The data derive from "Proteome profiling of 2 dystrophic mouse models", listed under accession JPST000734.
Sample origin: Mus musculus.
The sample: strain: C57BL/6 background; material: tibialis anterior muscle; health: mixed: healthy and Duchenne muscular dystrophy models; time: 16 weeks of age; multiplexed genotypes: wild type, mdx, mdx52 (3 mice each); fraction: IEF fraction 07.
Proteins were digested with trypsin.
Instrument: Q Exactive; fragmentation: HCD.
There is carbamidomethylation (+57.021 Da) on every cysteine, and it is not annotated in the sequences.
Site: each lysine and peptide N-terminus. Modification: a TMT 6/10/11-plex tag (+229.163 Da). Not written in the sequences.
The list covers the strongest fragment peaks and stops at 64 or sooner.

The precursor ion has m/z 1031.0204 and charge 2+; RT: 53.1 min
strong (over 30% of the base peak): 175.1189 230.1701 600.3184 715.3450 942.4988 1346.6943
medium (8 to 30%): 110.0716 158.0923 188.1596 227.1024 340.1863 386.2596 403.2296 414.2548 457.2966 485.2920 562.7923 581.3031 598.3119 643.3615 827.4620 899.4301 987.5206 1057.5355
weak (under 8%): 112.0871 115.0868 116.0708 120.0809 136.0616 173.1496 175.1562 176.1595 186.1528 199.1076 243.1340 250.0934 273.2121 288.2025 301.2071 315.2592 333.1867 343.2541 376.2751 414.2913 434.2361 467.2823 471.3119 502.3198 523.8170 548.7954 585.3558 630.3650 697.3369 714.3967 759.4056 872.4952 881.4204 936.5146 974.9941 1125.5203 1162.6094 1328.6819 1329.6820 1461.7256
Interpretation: PSADDPSPELLEFTSAR (high, 99%)
Elemental formula: C87[13C]4H142N21[15N]O32; Monoisotopic mass: 2060.0265 Da; Bond coverage: 10 of 16; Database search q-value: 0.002; Taxon: Mus musculus; Observed mass: 2060.026 Da
Assignments: y1 (175.1189); y3 (333.1867); y4 (434.2361); y5 (581.3031); y8 (936.5146); y10 (1162.6094); y12 (1346.6943); y13 (1461.7256); b2 (414.2548); b3 (485.2920); b4 (600.3184); b5 (715.3450); b7 (899.4301); b9 (1125.5203); y1-NH3 (158.0923); y12-H2O (1328.6819); b3-H2O (467.2823); b5-H2O (697.3369); b7-H2O (881.4204); a2 (386.2596); a3 (457.2966); int(PE-CO) (199.1076); int(PE) (227.1024); int(EL) (243.1340); int(PEL) (340.1863); imm(R-NH3) (112.0871); imm(F) (120.0809); intact tag (230.1701); y12-H2O iso1 (1329.6820)